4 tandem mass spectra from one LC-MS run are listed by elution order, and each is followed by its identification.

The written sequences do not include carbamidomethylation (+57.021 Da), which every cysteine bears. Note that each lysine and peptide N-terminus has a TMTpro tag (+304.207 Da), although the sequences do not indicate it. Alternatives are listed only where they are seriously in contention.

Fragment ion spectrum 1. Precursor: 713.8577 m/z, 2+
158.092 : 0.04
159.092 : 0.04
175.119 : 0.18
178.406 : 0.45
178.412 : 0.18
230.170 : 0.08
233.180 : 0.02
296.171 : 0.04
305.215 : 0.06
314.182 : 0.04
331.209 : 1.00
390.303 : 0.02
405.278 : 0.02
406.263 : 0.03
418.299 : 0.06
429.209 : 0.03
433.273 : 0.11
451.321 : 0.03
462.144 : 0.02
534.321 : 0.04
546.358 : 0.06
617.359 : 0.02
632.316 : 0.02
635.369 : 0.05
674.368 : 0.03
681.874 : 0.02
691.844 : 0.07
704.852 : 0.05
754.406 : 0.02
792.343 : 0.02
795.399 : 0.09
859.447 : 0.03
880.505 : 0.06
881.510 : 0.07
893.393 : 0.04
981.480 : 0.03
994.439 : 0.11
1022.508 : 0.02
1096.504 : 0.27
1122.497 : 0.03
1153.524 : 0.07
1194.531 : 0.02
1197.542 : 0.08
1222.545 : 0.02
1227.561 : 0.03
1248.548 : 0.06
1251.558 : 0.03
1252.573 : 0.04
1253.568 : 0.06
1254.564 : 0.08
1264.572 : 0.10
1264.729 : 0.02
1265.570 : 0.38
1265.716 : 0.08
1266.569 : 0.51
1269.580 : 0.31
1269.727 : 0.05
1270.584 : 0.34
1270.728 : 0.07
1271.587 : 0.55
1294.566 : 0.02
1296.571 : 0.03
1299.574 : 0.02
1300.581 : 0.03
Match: QTTCWDGVR
Probability: 99%
Modifications: only the fixed ones
Chemical formula: C54[13C]7H96N16[15N]2O19S
Protein: Thymocyte nuclear protein 1 (THYN1, Q9P016)
Location: 86-94
Stretches of unproven order: none
Assignments:
158.092 : 0.04 (y1-NH3)
159.092 : 0.04 (Imm-W)
175.119 : 0.18 (y1)
178.406 : 0.45 (unknown)
178.412 : 0.18 (unknown)
230.170 : 0.08 (unknown)
233.180 : 0.02 (unknown)
296.171 : 0.04 (unknown)
305.215 : 0.06 (whole tag)
314.182 : 0.04 (y3-NH3)
331.209 : 1.00 (y3)
390.303 : 0.02 (unknown)
405.278 : 0.02 (a1)
406.263 : 0.03 (unknown)
418.299 : 0.06 (unknown)
429.209 : 0.03 (y4-NH3)
433.273 : 0.11 (b1)
451.321 : 0.03 (unknown)
462.144 : 0.02 (int CWD)
534.321 : 0.04 (b2)
546.358 : 0.06 (unknown)
617.359 : 0.02 (b3-H2O)
632.316 : 0.02 (y5)
635.369 : 0.05 (b3)
674.368 : 0.03 (unknown)
681.874 : 0.02 (unknown)
691.844 : 0.07 (unknown)
704.852 : 0.05 (precursor-H2O^2)
754.406 : 0.02 (unknown)
792.343 : 0.02 (y6)
795.399 : 0.09 (b4)
859.447 : 0.03 (unknown)
880.505 : 0.06 (unknown)
881.510 : 0.07 (unknown)
893.393 : 0.04 (y7)
981.480 : 0.03 (b5)
994.439 : 0.11 (y8)
1022.508 : 0.02 (unknown)
1096.504 : 0.27 (b6)
1122.497 : 0.03 (unknown)
1153.524 : 0.07 (b7)
1194.531 : 0.02 (unknown)
1197.542 : 0.08 (unknown)
1222.545 : 0.02 (unknown)
1227.561 : 0.03 (unknown)
1248.548 : 0.06 (unknown)
1251.558 : 0.03 (unknown)
1252.573 : 0.04 (unknown)
1253.568 : 0.06 (unknown)
1254.564 : 0.08 (unknown)
1264.572 : 0.10 (unknown)
1264.729 : 0.02 (unknown)
1265.570 : 0.38 (unknown)
1265.716 : 0.08 (unknown)
1266.569 : 0.51 (unknown)
1269.580 : 0.31 (unknown)
1269.727 : 0.05 (unknown)
1270.584 : 0.34 (unknown)
1270.728 : 0.07 (unknown)
1271.587 : 0.55 (unknown)
1294.566 : 0.02 (unknown)
1296.571 : 0.03 (unknown)
1299.574 : 0.02 (unknown)
1300.581 : 0.03 (unknown)

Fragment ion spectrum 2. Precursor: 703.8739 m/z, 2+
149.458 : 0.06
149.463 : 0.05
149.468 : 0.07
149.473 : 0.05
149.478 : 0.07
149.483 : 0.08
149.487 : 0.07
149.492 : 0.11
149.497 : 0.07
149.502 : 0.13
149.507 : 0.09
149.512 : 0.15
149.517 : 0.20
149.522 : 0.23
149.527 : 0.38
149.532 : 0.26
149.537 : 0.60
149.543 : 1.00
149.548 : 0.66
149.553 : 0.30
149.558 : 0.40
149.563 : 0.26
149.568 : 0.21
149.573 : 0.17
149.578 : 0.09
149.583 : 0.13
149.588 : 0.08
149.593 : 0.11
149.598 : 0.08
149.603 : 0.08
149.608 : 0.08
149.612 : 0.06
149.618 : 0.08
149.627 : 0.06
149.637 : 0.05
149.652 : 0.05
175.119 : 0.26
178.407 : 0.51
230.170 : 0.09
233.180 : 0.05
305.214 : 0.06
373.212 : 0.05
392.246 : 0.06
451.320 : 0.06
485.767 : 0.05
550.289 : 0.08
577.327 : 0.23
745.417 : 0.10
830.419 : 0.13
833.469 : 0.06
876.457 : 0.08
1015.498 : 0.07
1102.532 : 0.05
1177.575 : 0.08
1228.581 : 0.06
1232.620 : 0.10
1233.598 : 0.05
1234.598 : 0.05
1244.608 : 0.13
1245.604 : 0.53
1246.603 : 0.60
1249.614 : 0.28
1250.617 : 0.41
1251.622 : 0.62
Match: SANPAMQLDR
Probability: 90%
Modifications: only the fixed ones
Chemical formula: C52[13C]7H100N16[15N]2O19S
Protein: Peflin (PEF1, Q9UBV8)
Location: 233-242
Stretches of unproven order: A2-N3, P4-A5, Q7-D9
Assignments:
149.458 : 0.06 (unknown)
149.463 : 0.05 (unknown)
149.468 : 0.07 (unknown)
149.473 : 0.05 (unknown)
149.478 : 0.07 (unknown)
149.483 : 0.08 (unknown)
149.487 : 0.07 (unknown)
149.492 : 0.11 (unknown)
149.497 : 0.07 (unknown)
149.502 : 0.13 (unknown)
149.507 : 0.09 (unknown)
149.512 : 0.15 (unknown)
149.517 : 0.20 (unknown)
149.522 : 0.23 (unknown)
149.527 : 0.38 (unknown)
149.532 : 0.26 (unknown)
149.537 : 0.60 (unknown)
149.543 : 1.00 (unknown)
149.548 : 0.66 (unknown)
149.553 : 0.30 (unknown)
149.558 : 0.40 (unknown)
149.563 : 0.26 (unknown)
149.568 : 0.21 (unknown)
149.573 : 0.17 (unknown)
149.578 : 0.09 (unknown)
149.583 : 0.13 (unknown)
149.588 : 0.08 (unknown)
149.593 : 0.11 (unknown)
149.598 : 0.08 (unknown)
149.603 : 0.08 (unknown)
149.608 : 0.08 (unknown)
149.612 : 0.06 (unknown)
149.618 : 0.08 (unknown)
149.627 : 0.06 (unknown)
149.637 : 0.05 (unknown)
149.652 : 0.05 (unknown)
175.119 : 0.26 (y1)
178.407 : 0.51 (unknown)
230.170 : 0.09 (unknown)
233.180 : 0.05 (unknown)
305.214 : 0.06 (whole tag)
373.212 : 0.05 (unknown)
392.246 : 0.06 (b1)
451.320 : 0.06 (unknown)
485.767 : 0.05 (unknown)
550.289 : 0.08 (unknown)
577.327 : 0.23 (b3)
745.417 : 0.10 (b5)
830.419 : 0.13 (y7)
833.469 : 0.06 (unknown)
876.457 : 0.08 (b6)
1015.498 : 0.07 (y9)
1102.532 : 0.05 (unknown)
1177.575 : 0.08 (unknown)
1228.581 : 0.06 (unknown)
1232.620 : 0.10 (b9)
1233.598 : 0.05 (unknown)
1234.598 : 0.05 (unknown)
1244.608 : 0.13 (unknown)
1245.604 : 0.53 (unknown)
1246.603 : 0.60 (unknown)
1249.614 : 0.28 (unknown)
1250.617 : 0.41 (unknown)
1251.622 : 0.62 (unknown)

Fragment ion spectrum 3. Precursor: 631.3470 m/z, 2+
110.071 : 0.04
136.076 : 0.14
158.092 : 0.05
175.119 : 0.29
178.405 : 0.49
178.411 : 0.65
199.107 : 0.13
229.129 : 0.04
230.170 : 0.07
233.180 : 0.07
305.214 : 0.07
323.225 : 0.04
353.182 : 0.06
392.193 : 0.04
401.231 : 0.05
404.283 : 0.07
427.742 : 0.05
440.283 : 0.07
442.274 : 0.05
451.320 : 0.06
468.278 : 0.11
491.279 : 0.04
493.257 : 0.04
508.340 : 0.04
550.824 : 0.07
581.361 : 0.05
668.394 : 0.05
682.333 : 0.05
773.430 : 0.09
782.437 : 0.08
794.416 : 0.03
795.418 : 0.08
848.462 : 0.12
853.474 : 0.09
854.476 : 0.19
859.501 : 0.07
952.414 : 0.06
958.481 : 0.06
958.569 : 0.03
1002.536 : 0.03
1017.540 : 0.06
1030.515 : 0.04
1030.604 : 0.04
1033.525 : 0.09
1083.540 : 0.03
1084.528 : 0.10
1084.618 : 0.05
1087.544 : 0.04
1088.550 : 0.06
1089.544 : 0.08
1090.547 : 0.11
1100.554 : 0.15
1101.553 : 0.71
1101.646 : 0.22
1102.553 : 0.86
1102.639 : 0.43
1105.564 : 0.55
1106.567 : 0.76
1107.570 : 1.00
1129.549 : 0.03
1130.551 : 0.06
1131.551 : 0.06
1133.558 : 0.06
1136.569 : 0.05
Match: YLSNAYAR
Probability: 90%
Modifications: only the fixed ones
Chemical formula: C51[13C]7H89N13[15N]2O16
Protein: Chloride intracellular channel protein 1 (CLIC1, O00299)
Location: 209-216
Stretches of unproven order: Y6-A7
Assignments:
110.071 : 0.04 (unknown)
136.076 : 0.14 (Imm-Y)
158.092 : 0.05 (y1-NH3)
175.119 : 0.29 (y1)
178.405 : 0.49 (unknown)
178.411 : 0.65 (unknown)
199.107 : 0.13 (unknown)
229.129 : 0.04 (y2-NH3)
230.170 : 0.07 (unknown)
233.180 : 0.07 (unknown)
305.214 : 0.07 (whole tag)
323.225 : 0.04 (unknown)
353.182 : 0.06 (unknown)
392.193 : 0.04 (y3-NH3)
401.231 : 0.05 (unknown)
404.283 : 0.07 (unknown)
427.742 : 0.05 (unknown)
440.283 : 0.07 (a1)
442.274 : 0.05 (unknown)
451.320 : 0.06 (unknown)
468.278 : 0.11 (b1)
491.279 : 0.04 (unknown)
493.257 : 0.04 (unknown)
508.340 : 0.04 (unknown)
550.824 : 0.07 (unknown)
581.361 : 0.05 (b2)
668.394 : 0.05 (b3)
682.333 : 0.05 (unknown)
773.430 : 0.09 (unknown)
782.437 : 0.08 (b4)
794.416 : 0.03 (y7)
795.418 : 0.08 (unknown)
848.462 : 0.12 (unknown)
853.474 : 0.09 (b5)
854.476 : 0.19 (unknown)
859.501 : 0.07 (unknown)
952.414 : 0.06 (unknown)
958.481 : 0.06 (unknown)
958.569 : 0.03 (unknown)
1002.536 : 0.03 (unknown)
1017.540 : 0.06 (unknown)
1030.515 : 0.04 (unknown)
1030.604 : 0.04 (unknown)
1033.525 : 0.09 (unknown)
1083.540 : 0.03 (unknown)
1084.528 : 0.10 (unknown)
1084.618 : 0.05 (unknown)
1087.544 : 0.04 (unknown)
1088.550 : 0.06 (unknown)
1089.544 : 0.08 (unknown)
1090.547 : 0.11 (unknown)
1100.554 : 0.15 (unknown)
1101.553 : 0.71 (unknown)
1101.646 : 0.22 (unknown)
1102.553 : 0.86 (unknown)
1102.639 : 0.43 (unknown)
1105.564 : 0.55 (unknown)
1106.567 : 0.76 (unknown)
1107.570 : 1.00 (unknown)
1129.549 : 0.03 (unknown)
1130.551 : 0.06 (unknown)
1131.551 : 0.06 (unknown)
1133.558 : 0.06 (unknown)
1136.569 : 0.05 (unknown)

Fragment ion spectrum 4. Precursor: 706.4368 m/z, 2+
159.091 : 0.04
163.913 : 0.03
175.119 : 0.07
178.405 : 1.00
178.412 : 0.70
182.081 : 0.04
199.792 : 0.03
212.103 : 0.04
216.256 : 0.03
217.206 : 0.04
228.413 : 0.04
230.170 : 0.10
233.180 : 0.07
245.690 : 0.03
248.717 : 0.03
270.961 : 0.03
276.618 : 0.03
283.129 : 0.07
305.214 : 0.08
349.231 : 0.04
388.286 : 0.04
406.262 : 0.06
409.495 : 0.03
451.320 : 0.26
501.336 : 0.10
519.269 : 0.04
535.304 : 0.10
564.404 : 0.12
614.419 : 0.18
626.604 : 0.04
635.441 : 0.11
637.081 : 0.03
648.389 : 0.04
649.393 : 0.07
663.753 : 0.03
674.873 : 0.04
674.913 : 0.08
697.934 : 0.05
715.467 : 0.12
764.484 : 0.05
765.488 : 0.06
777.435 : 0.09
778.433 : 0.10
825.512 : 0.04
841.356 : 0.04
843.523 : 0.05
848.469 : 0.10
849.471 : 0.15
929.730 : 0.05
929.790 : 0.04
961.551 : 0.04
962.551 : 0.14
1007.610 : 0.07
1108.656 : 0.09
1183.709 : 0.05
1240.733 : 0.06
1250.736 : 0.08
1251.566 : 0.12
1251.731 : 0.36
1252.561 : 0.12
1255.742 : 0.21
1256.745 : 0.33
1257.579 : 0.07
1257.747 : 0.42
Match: TEIEALK
Probability: 85%
Other candidates: TELEALK (5%)
Modifications: only the fixed ones
Chemical formula: C51[13C]14H112N10[15N]4O19
Stretches of unproven order: none
Assignments, assuming the first:
159.091 : 0.04 (unknown)
163.913 : 0.03 (unknown)
175.119 : 0.07 (unknown)
178.405 : 1.00 (unknown)
178.412 : 0.70 (unknown)
182.081 : 0.04 (unknown)
199.792 : 0.03 (unknown)
212.103 : 0.04 (unknown)
216.256 : 0.03 (unknown)
217.206 : 0.04 (unknown)
228.413 : 0.04 (unknown)
230.170 : 0.10 (unknown)
233.180 : 0.07 (unknown)
245.690 : 0.03 (unknown)
248.717 : 0.03 (unknown)
270.961 : 0.03 (unknown)
276.618 : 0.03 (unknown)
283.129 : 0.07 (unknown)
305.214 : 0.08 (whole tag)
349.231 : 0.04 (unknown)
388.286 : 0.04 (unknown)
406.262 : 0.06 (b1)
409.495 : 0.03 (unknown)
451.320 : 0.26 (y1)
501.336 : 0.10 (unknown)
519.269 : 0.04 (unknown)
535.304 : 0.10 (b2)
564.404 : 0.12 (y2)
614.419 : 0.18 (unknown)
626.604 : 0.04 (unknown)
635.441 : 0.11 (y3)
637.081 : 0.03 (unknown)
648.389 : 0.04 (b3)
649.393 : 0.07 (unknown)
663.753 : 0.03 (unknown)
674.873 : 0.04 (unknown)
674.913 : 0.08 (unknown)
697.934 : 0.05 (unknown)
715.467 : 0.12 (unknown)
764.484 : 0.05 (y4)
765.488 : 0.06 (unknown)
777.435 : 0.09 (b4)
778.433 : 0.10 (unknown)
825.512 : 0.04 (unknown)
841.356 : 0.04 (unknown)
843.523 : 0.05 (unknown)
848.469 : 0.10 (b5)
849.471 : 0.15 (unknown)
929.730 : 0.05 (unknown)
929.790 : 0.04 (unknown)
961.551 : 0.04 (b6)
962.551 : 0.14 (unknown)
1007.610 : 0.07 (unknown)
1108.656 : 0.09 (unknown)
1183.709 : 0.05 (unknown)
1240.733 : 0.06 (unknown)
1250.736 : 0.08 (unknown)
1251.566 : 0.12 (unknown)
1251.731 : 0.36 (unknown)
1252.561 : 0.12 (unknown)
1255.742 : 0.21 (unknown)
1256.745 : 0.33 (unknown)
1257.579 : 0.07 (unknown)
1257.747 : 0.42 (unknown)

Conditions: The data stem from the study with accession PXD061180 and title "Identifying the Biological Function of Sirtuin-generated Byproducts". The analysed material came from Homo sapiens. Recorded for this sample: strain: HCT116; material: cell lysate; extract: soluble fraction after 48-58 °C heat gradient; multiplexed treatments: water control, O-acetyl-ADP-ribose, ADP-ribose, nicotinamide, NAD, AMP (1 mM each). Digestion of the proteins employed trypsin. For these measurements the instrument was Orbitrap Fusion Lumos and fragmentation was done by HCD.